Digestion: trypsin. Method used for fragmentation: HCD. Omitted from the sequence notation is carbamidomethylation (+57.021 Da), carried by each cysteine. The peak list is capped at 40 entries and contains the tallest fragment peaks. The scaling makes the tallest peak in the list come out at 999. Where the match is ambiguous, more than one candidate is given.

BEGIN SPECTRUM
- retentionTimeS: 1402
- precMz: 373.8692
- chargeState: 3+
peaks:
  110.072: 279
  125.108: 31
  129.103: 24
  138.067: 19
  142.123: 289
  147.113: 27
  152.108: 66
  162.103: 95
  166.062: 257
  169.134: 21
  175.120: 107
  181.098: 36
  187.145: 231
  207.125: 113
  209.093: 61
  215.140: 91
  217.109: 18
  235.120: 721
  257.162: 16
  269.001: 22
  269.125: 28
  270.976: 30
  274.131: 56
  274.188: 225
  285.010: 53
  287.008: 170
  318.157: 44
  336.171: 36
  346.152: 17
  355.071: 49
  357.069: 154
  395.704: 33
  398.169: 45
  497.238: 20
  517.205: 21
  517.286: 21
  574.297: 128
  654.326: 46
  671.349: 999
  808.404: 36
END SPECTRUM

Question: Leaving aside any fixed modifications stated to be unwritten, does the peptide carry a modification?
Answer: No.

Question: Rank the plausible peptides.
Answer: ITPHPGNEVR (firm, 99%)

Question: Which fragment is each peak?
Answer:
mz,ion
110.072,imm H
175.120,y1
187.145,a2
207.125,int. PH-CO
215.140,b2
235.120,int. PH
257.162,y2-NH3
269.125,int. PGN
274.188,y2
395.704,y7-H2O²⁺
398.169,int. PGNE
497.238,int. PGNEV
574.297,y5
654.326,y6-NH3
671.349,y6
808.404,y7